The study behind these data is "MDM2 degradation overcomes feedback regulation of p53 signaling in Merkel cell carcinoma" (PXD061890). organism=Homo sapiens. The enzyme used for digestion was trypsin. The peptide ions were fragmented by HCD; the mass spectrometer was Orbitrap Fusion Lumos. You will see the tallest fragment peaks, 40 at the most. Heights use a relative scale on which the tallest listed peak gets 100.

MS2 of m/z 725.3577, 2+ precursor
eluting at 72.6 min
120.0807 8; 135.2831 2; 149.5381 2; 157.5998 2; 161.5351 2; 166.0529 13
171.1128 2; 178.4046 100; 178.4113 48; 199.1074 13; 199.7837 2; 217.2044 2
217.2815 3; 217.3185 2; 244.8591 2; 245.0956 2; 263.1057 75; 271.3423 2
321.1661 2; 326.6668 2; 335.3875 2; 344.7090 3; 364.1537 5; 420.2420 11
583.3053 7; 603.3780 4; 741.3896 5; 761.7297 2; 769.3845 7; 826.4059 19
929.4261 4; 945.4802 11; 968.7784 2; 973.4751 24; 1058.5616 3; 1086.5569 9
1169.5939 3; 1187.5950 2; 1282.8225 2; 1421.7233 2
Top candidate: (tmtpro)-DYWGFLTPM(ox)
Certainty: high, 99%
Other contenders: n/a
Theoretical neutral mass: 1448.6971 Da; Intensity explained: 53%; Backbone bonds with an ion: 8 of 8; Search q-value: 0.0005; Protein's organism: Homo sapiens; Neutral mass: 1448.701 Da; Residues whose order the peaks leave open: none
Annotated peaks: [(120.0807, "immonium F"), (166.0529, "y1"), (199.1074, "y2-CH4SO"), (245.0956, "y2-H2O"), (263.1057, "y2"), (364.1537, "y3"), (420.2420, "b1"), (583.3053, "b2"), (741.3896, "a3"), (769.3845, "b3"), (826.4059, "b4"), (945.4802, "a5"), (973.4751, "b5"), (1058.5616, "a6"), (1086.5569, "b6"), (1169.5939, "b7-H2O"), (1187.5950, "b7")]